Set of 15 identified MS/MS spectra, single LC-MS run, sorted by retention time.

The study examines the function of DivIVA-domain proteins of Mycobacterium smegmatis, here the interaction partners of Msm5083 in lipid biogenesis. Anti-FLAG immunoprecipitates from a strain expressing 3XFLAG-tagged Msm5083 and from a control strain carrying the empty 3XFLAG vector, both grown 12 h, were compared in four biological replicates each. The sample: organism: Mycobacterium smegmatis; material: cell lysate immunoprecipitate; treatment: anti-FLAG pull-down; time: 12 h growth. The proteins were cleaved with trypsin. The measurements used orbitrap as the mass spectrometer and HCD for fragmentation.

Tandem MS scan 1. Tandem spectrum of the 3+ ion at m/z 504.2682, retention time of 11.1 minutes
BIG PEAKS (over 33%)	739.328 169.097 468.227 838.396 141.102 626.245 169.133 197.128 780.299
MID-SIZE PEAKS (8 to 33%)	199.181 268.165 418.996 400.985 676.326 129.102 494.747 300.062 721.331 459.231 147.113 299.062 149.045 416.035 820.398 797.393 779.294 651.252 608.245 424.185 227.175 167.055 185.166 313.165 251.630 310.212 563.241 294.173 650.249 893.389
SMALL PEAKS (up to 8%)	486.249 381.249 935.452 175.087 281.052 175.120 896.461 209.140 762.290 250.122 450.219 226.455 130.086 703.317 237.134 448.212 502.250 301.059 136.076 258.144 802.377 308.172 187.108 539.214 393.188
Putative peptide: HVHQLVEENHLR
Est. probability: 90%
Chemical formula: C65H103N23O19
Precursor neutral mass: 1509.783 Da
Peak annotations: {"y1": 175.120, "a2": 209.140, "b2": 237.134, "b4 2+": 251.630, "b5 2+": 308.172, "b4": 502.250, "y6": 797.393, "y7": 896.461}

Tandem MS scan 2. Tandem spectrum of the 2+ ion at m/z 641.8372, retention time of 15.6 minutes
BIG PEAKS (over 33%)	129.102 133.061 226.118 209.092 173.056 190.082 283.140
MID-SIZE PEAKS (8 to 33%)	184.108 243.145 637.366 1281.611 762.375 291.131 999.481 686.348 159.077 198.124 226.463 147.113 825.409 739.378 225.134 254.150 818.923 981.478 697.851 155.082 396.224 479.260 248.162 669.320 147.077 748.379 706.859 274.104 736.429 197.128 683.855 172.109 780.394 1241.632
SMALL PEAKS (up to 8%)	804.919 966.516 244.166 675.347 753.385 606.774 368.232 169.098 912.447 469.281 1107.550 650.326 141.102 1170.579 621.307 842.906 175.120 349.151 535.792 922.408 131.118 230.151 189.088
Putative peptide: STQTEVPAPQPK
Est. probability: 90%
Chemical formula: C55H91N15O20
Precursor neutral mass: 1281.660 Da
Peak annotations: {"y1-H2O": 129.102, "y1": 147.113, "b2": 189.088, "y2": 244.166, "y4": 469.281, "y6": 637.366, "y7": 736.429, "y9": 966.516}

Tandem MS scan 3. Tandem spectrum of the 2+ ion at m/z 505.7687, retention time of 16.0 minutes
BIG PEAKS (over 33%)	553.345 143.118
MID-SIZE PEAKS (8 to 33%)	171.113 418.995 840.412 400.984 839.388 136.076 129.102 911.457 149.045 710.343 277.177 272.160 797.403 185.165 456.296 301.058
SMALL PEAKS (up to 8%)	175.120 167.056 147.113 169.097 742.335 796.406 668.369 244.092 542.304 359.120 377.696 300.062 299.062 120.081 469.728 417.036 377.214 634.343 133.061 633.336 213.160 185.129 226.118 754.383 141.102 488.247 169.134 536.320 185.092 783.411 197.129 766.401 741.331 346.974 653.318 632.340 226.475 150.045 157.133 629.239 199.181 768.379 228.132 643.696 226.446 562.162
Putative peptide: VAGDDPPAIR
Est. probability: 99%
Chemical formula: C43H71N13O15
Precursor neutral mass: 1009.523 Da
Peak annotations: {"PA-CO internal": 141.102, "a2": 143.118, "AI-CO internal": 157.133, "PA internal": 169.097, "b2": 171.113, "y1": 175.120, "AI internal": 185.129, "b3": 228.132, "AGD internal": 244.092, "y5 2+": 277.177, "AGDD internal": 359.120, "y4": 456.296, "y5-NH3": 536.320, "y5": 553.345, "y6": 668.369, "y7": 783.411, "y8": 840.412, "y9": 911.457}

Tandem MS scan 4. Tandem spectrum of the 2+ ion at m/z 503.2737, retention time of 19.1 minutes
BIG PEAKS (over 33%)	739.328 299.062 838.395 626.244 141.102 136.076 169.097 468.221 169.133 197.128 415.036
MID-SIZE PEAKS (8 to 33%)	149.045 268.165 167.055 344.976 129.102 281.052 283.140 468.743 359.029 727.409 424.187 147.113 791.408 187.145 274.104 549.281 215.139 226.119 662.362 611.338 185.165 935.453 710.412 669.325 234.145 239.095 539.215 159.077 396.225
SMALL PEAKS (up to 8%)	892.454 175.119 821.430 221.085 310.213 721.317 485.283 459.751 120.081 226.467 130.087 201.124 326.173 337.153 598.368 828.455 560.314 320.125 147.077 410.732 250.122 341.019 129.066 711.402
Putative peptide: LTEIAM[Oxidation]GVR
Est. probability: 90%
Chemical formula: C42H76N12O14S
Precursor neutral mass: 1004.533 Da
Peak annotations: {"y1": 175.119, "a2": 187.145, "b2-H2O": 197.128, "b2": 215.139, "b3-H2O": 326.173, "y5-CH4SO": 485.283, "y5": 549.281, "y6-CH4SO": 598.368, "b6-CH4SO": 611.338, "y6": 662.362, "y7-CH4SO": 727.409, "y7": 791.408, "y8-CH4SO": 828.455, "y8": 892.454}

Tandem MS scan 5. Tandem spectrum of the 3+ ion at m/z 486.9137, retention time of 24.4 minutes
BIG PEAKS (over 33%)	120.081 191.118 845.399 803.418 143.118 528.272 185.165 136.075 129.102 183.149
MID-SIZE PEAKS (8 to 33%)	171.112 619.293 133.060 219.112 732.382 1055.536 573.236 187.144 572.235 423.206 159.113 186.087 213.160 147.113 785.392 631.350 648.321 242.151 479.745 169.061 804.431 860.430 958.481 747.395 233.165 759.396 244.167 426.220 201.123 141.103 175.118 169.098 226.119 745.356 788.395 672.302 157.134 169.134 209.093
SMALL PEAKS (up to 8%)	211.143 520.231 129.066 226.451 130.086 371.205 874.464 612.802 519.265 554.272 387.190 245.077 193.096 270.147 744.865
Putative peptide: AFGQPIGSFQHNR
Est. probability: 99%
Chemical formula: C65H95N21O18
Precursor neutral mass: 1457.719 Da
Peak annotations: {"F immonium": 120.081, "y1": 175.118, "a2": 191.118, "b2": 219.112, "y7 2+": 423.206, "y3": 426.220, "y8 2+": 479.745, "y9-H2O 2+": 519.265, "y9 2+": 528.272, "y4": 554.272, "y7": 845.399, "y8": 958.481, "y9": 1055.536}

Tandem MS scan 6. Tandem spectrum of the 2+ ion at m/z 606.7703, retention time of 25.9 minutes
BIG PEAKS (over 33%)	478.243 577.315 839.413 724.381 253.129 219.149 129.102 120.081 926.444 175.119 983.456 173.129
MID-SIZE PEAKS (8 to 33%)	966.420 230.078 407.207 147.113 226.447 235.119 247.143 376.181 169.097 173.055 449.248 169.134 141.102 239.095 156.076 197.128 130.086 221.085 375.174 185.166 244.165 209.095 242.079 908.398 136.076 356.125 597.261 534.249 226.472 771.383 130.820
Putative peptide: GGDGSDFVATMR
Est. probability: 99%
Chemical formula: C49H77N15O19S
Precursor neutral mass: 1211.526 Da
Peak annotations: {"F immonium": 120.081, "GD internal": 173.055, "y1": 175.119, "FV-CO internal": 219.149, "b3": 230.078, "FV internal": 247.143, "b5-H2O": 356.125, "y3": 407.207, "y4": 478.243, "y5": 577.315, "y6": 724.381, "y7": 839.413, "y8": 926.444, "y9-NH3": 966.420, "y9": 983.456}

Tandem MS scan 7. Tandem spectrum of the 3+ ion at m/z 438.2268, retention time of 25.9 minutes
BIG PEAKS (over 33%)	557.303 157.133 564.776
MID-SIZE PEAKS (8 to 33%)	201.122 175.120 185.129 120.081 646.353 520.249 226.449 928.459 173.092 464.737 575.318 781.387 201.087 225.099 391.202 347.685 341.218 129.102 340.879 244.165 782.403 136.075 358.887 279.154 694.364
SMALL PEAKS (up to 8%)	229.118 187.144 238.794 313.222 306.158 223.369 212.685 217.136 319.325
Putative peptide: ALAEFSHPGLDR
Est. probability: 99%
Chemical formula: C58H89N17O18
Precursor neutral mass: 1311.659 Da
Peak annotations: {"F immonium": 120.081, "a2": 157.133, "AE-CO internal": 173.092, "y1": 175.120, "b2": 185.129, "AE internal": 201.087, "LD-CO internal": 201.122, "SH internal": 225.099, "LD internal": 229.118, "y5 2+": 279.154, "y6 2+": 347.685, "y7 2+": 391.202, "y8 2+": 464.737, "y9-H2O 2+": 520.249, "y5": 557.303, "y10 2+": 564.776, "y6": 694.364, "y7": 781.387, "y8": 928.459}

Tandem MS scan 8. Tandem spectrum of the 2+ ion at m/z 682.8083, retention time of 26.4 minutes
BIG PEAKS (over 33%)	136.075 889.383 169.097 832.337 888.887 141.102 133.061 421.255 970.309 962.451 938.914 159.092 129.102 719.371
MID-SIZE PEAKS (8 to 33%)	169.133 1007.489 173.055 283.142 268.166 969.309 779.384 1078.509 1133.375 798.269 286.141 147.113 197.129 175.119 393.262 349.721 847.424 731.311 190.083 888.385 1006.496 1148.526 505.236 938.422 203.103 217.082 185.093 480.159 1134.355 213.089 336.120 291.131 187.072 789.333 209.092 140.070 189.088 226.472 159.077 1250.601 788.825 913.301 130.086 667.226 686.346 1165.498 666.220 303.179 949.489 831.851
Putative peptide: SEWDQTLSDGAR
Est. probability: 90%
Chemical formula: C56H85N17O23
Precursor neutral mass: 1363.602 Da
Peak annotations: {"W immonium": 159.092, "y1": 175.119, "a2": 189.088, "b2": 217.082, "y3": 303.179, "y5": 505.236, "y7": 719.371, "y8": 847.424, "y9": 962.451, "y10": 1148.526}

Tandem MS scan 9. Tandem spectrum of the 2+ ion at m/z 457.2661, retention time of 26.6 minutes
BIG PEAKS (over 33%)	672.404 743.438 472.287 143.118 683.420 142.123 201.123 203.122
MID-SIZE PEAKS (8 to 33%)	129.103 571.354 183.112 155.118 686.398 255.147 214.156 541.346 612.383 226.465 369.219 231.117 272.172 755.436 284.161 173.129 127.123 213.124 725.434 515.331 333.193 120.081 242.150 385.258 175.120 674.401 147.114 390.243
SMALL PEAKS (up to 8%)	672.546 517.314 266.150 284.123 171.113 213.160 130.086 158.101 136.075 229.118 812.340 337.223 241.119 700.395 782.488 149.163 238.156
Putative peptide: MVAAGVIPR
Est. probability: 99%
Chemical formula: C40H72N12O10S
Precursor neutral mass: 912.518 Da
Peak annotations: {"y1": 175.120, "a2": 203.122, "b2": 231.117, "y2-NH3": 255.147, "y2": 272.172, "y3": 385.258, "y5": 541.346, "y6": 612.383, "y7": 683.420, "y8": 782.488}

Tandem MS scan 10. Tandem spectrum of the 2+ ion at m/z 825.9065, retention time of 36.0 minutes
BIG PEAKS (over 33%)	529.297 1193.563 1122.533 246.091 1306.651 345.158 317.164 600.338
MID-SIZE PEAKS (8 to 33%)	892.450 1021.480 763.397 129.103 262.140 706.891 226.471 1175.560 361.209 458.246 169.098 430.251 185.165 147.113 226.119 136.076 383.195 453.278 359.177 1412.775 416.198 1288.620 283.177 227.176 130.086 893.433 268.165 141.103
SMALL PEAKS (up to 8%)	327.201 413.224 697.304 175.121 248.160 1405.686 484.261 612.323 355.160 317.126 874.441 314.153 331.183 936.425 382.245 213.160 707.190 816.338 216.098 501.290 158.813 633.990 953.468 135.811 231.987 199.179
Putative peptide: GGMVLATEEYAPAVDK
Est. probability: 99%
Chemical formula: C72H115N17O25S
Precursor neutral mass: 1649.798 Da
Peak annotations: {"y1-H2O": 129.103, "y1-NH3": 130.086, "Y immonium": 136.076, "AP-CO internal": 141.103, "y1": 147.113, "AP internal": 169.098, "VL-CO internal": 185.165, "VL internal": 213.160, "b3": 246.091, "y2": 262.140, "PAV internal": 268.165, "a4": 317.164, "b4": 345.158, "y3": 361.209, "PAVD internal": 383.195, "a5": 430.251, "b5": 458.246, "y5": 529.297, "y6": 600.338, "b7-H2O": 612.323, "y7": 763.397, "y8-H2O": 874.441, "y8": 892.450, "y9": 1021.480, "b11": 1122.533, "y11-H2O": 1175.560, "y11": 1193.563, "y12-H2O": 1288.620, "y12": 1306.651}

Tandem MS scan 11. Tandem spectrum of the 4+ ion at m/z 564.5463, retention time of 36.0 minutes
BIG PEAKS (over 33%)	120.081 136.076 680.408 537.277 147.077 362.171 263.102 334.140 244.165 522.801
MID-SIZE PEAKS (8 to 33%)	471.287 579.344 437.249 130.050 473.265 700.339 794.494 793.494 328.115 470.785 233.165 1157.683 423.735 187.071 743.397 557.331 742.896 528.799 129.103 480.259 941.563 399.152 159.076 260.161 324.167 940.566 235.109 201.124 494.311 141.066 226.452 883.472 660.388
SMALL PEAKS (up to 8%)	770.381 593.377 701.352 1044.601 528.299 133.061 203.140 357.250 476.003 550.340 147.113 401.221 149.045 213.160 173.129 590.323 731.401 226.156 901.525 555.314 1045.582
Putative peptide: AVLRPGDHVVIPDDAYGGTFR
Est. probability: 90%
Chemical formula: C101H155N29O30
Precursor neutral mass: 2254.156 Da
Peak annotations: {"F immonium": 120.081, "Y immonium": 136.076, "PDD internal": 328.115, "PDDA internal": 399.152, "b8 2+": 423.735, "b9 2+": 473.265, "y4": 480.259, "b10 2+": 522.801, "y5": 537.277, "b11 2+": 579.344, "y6": 700.339, "b14 2+": 742.896, "b14 2+ M+1": 743.397, "b10": 1044.601, "b11": 1157.683}
Probably co-isolated: ADFISVHLPK [z=2] - y1 147.113, b2 187.071, y2 244.165, b3 334.140, y3 357.250, y4 494.311, y5 593.377, y6 680.408, b7 770.381, y7 793.494, b8 883.472, y8 940.566

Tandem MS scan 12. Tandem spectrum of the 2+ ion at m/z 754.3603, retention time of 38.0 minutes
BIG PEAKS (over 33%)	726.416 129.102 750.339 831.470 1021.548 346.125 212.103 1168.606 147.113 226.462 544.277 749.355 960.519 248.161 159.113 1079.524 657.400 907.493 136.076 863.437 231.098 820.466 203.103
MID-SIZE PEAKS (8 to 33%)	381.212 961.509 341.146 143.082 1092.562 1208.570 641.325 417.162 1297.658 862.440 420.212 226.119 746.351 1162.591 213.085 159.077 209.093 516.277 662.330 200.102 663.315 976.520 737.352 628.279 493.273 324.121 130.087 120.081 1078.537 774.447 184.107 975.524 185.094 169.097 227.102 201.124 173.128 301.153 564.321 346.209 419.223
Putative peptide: TEDAMEGPLAFAQK
Est. probability: 99%
Chemical formula: C65H102N16O23S
Precursor neutral mass: 1506.706 Da
Peak annotations: {"F immonium": 120.081, "y1-H2O": 129.102, "y1-NH3": 130.087, "y1": 147.113, "a2": 203.103, "b2-H2O": 213.085, "b2": 231.098, "b3": 346.125, "y3": 346.209, "b4": 417.162, "y4": 493.273, "y5": 564.321, "y7": 774.447, "y8": 831.470, "y9": 960.519, "y11": 1162.591}
Probably co-isolated: NPEFNSYGVLNVR [z=2] - b2 212.103, b3 341.146, y7 820.466, y9 1021.548, y10 1168.606, y11 1297.658

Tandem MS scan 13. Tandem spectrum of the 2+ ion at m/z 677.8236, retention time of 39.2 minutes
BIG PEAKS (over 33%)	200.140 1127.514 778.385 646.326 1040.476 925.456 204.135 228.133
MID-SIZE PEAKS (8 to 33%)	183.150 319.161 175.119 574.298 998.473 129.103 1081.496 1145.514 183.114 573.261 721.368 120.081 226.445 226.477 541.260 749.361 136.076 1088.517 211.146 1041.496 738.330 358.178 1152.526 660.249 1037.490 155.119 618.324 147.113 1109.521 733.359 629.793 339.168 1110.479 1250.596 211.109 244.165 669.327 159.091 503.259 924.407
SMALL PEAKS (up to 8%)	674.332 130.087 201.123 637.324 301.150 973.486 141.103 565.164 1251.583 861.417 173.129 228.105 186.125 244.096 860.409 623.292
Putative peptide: NLSDFGFANVDR
Est. probability: 99%
Chemical formula: C59H87N17O20
Precursor neutral mass: 1353.633 Da
Peak annotations: {"F immonium": 120.081, "LS-CO internal": 173.129, "y1": 175.119, "LS-H2O internal": 183.114, "a2": 200.140, "LS internal": 201.123, "b2-NH3": 211.109, "b2": 228.133, "y4": 503.259, "y5": 574.298, "y6": 721.368, "y7": 778.385, "y8": 925.456, "y9": 1040.476, "y10-NH3": 1110.479, "y10": 1127.514}

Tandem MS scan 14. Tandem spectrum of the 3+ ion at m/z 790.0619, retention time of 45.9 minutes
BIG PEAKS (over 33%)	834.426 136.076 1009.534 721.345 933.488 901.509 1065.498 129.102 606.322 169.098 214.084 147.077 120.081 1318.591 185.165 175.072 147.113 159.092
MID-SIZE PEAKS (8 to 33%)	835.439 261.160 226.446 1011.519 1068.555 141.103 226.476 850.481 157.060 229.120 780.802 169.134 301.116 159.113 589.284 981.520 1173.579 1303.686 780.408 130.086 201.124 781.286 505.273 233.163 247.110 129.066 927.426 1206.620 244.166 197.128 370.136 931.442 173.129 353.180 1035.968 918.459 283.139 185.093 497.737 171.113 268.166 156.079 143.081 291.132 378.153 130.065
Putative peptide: FLSELEQM[Oxidation]APSSVVIDTAATSR
Est. probability: 90%
Chemical formula: C101H166N26O37S
Precursor neutral mass: 2367.164 Da
Peak annotations: {"F immonium": 120.081, "a2": 233.163, "b2": 261.160, "y5": 505.273, "y6-NH3": 589.284, "y6": 606.322, "y7": 721.345, "y8": 834.426, "y9": 933.488, "b9": 1065.498, "y12": 1206.620, "y13": 1303.686, "b12-H2O": 1318.591}

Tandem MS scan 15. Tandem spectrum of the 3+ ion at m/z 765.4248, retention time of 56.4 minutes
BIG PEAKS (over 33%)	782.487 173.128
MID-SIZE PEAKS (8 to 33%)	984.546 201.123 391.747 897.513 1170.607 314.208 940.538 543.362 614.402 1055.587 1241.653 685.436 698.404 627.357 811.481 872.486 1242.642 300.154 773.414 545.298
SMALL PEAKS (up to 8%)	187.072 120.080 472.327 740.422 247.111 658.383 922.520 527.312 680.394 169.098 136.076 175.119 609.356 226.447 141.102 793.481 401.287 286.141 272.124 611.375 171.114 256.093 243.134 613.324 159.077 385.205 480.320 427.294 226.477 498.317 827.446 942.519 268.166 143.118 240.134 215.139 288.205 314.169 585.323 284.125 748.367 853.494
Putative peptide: TVLLAEALELADASDPAAAALLR
Est. probability: 99%
Chemical formula: C101H172N26O34
Precursor neutral mass: 2293.253 Da
Peak annotations: {"PA-CO internal": 141.102, "AS internal": 159.077, "PA internal": 169.098, "a2": 173.128, "y1": 175.119, "AD internal": 187.072, "b2": 201.123, "LE-CO internal": 215.139, "PAA internal": 240.134, "LE internal": 243.134, "AEA internal": 272.124, "DPA internal": 284.125, "y2": 288.205, "LAD internal": 300.154, "LAE internal": 314.169, "b3": 314.208, "y8 2+": 391.747, "y3": 401.287, "b4": 427.294, "y4": 472.327, "b5-H2O": 480.320, "y5": 543.362, "b6-H2O": 609.356, "y6": 614.402, "b7-H2O": 680.394, "y7": 685.436, "b7": 698.404, "y8": 782.487, "b8-H2O": 793.481, "b8": 811.481, "y9": 897.513, "b9-H2O": 922.520, "b9": 940.538, "y10": 984.546, "y11": 1055.587, "y12": 1170.607, "y13": 1241.653}